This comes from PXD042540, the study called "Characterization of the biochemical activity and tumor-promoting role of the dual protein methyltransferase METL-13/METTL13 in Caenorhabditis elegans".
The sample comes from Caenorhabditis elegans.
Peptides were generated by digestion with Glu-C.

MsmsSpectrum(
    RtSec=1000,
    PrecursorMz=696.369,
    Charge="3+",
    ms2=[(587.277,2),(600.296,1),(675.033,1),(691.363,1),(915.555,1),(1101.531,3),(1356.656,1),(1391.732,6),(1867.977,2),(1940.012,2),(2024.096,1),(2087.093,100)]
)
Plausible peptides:
- M(ox)GKGSFKYAWVLDKLKAE (prob. 60%)
- another sequence or form (prob. 40%)
Matched peaks: y(8) (915.555), b(17) (1940.012), p (2087.093)